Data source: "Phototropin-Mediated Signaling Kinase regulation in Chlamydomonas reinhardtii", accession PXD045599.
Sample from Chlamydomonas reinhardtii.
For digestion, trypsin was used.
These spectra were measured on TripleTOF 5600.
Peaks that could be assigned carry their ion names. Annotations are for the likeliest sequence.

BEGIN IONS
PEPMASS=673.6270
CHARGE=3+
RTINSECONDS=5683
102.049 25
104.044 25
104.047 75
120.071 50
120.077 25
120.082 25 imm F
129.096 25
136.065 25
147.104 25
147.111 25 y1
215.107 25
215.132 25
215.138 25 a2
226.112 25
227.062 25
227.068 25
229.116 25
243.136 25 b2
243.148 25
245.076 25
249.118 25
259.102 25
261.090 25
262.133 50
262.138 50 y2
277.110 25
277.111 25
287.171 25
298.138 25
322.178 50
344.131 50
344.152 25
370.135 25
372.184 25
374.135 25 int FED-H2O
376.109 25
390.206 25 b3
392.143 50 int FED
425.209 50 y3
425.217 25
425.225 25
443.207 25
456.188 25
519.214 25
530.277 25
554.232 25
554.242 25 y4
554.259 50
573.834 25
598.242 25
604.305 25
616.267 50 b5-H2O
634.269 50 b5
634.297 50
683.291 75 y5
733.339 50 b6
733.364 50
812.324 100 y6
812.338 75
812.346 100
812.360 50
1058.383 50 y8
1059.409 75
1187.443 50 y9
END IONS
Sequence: ELFEDVVEDMEEEYDK (confidence 0.99)
Modified residues: none
Elemental formula: C87H127N17O36S
Monoisotopic mass: 2017.8350 Da
Mass error: +11.9 ppm
Share of listed intensity explained: 32%
Cleavages seen: 12 of 15
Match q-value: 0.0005
Source protein: Uncharacterized protein (CHLRE_07g351000v5, A0A2K3DLB1)
Organism: Chlamydomonas reinhardtii
Order not shown by the fragments: E1-L2, E4-D5, D9-M10